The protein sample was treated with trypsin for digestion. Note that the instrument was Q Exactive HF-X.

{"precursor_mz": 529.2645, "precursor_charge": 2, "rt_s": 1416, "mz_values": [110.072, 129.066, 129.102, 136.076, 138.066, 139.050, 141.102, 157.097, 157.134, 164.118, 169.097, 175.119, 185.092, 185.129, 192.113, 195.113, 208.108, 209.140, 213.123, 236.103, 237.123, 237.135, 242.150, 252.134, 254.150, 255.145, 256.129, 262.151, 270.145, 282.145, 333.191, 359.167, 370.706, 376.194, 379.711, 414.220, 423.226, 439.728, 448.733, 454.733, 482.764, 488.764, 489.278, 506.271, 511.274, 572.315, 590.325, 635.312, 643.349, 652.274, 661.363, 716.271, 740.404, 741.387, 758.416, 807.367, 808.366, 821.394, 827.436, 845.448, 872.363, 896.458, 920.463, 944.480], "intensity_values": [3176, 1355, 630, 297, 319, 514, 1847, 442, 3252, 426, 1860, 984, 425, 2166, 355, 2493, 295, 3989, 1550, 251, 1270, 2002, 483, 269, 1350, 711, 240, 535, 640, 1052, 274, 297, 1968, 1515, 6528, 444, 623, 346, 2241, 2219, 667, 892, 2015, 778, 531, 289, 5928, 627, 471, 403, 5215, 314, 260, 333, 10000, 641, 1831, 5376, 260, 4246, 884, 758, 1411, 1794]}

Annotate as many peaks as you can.
175.119: y_1+ +R, 506.271: y_4+ +YAP, 635.312: y_5+ +E, 821.394: y_6+ +W, 920.463: y_7+ +V, 237.135: b_2+ +HV, 255.145: y_2-NH3+, 209.140: a_2+, 110.072: Imm-H, 136.076: Imm-Y

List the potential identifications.
HVWEYAPR
Confidence in the match: 99%
Close rivals: nothing close

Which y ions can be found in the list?
y1, y4, y5, y6 and y7.

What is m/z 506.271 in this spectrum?
The peak at m/z 506.271 is assigned to y_4+, which represents the last 4 residues (YAPR), charge 1+.

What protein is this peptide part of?
Polyketide synthase Pks13 (pks13, I6X8D2, Mycobacterium tuberculosis), residues 1093 to 1100.

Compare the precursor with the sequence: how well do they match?
Referenced to the computed m/z of 529.2643, the error is +0.3 ppm.